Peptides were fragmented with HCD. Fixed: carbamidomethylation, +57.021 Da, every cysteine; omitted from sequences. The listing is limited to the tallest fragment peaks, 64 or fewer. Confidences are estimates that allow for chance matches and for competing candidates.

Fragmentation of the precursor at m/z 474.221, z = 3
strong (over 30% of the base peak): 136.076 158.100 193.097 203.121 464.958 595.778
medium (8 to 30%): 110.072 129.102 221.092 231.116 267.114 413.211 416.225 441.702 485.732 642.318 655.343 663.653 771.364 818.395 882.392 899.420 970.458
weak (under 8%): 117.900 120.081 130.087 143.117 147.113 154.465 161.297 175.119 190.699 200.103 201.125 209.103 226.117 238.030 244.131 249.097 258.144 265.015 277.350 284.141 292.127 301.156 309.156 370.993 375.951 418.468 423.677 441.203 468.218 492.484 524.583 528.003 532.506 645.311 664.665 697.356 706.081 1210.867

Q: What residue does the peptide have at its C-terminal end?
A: K, lysine.

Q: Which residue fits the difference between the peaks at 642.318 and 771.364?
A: The residue mass of glutamate (E) is 129.043, which matches the gap of 129.046.

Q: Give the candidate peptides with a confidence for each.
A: MVGYAQETQHEK
Estimated probability: 99%

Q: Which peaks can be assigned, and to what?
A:
imm H 110.072
y1-H2O 129.102
y1-NH3 130.087
imm Y 136.076
y1 147.113
int. GY-CO 193.097
int. AQ 200.103
a2 203.121
int. GY 221.092
b2 231.116
y2-H2O 258.144
int. GYA 292.127
y3 413.211
y7-H2O++ 441.203
y7-NH3++ 441.702
precursor-H2O+++ 468.218
y8++ 485.732
y10++ 595.778
y5 642.318
y11++ 645.311
y6 771.364
y7-NH3 882.392
y7 899.420
y8 970.458